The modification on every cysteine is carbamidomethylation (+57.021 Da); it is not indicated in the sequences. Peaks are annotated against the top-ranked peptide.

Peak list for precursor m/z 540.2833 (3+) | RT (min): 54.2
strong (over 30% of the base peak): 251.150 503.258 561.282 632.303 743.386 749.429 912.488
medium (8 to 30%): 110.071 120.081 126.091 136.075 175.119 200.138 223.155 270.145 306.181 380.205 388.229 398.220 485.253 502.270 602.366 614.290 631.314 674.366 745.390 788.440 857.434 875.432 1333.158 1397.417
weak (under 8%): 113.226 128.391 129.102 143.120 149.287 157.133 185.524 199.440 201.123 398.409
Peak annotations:
* 175.119 = y1
* 388.229 = y3
* 502.270 = y4
* 631.314 = y5
* 251.150 = b2
* 398.220 = b3
* 561.282 = b4
* 674.366 = b5
* 875.432 = b7
* 614.290 = y5-NH3
* 380.205 = b3-H2O
* 743.386 = b6-H2O
* 857.434 = b7-H2O
* 223.155 = a2
* 201.123 = internal LS
* 110.071 = imm. H
* 120.081 = imm. F
* 136.075 = imm. Y
Potential peptides:
* HIFYLSNIENNVR - 99%
PTMs: none
Chemical formula: C73H111N21O21
Theoretical neutral mass: 1617.8263 Da
Bond coverage: 9 of 12
Observed mass: 1617.828 Da
Residues whose order the peaks leave open: H1-I2, S6-N7, N11-V12

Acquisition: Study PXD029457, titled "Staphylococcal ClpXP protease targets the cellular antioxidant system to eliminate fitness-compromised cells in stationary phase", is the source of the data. Organism(s): Staphylococcus aureus. Enzymatic digestion was performed using trypsin. The measurements were made on Orbitrap Fusion Lumos.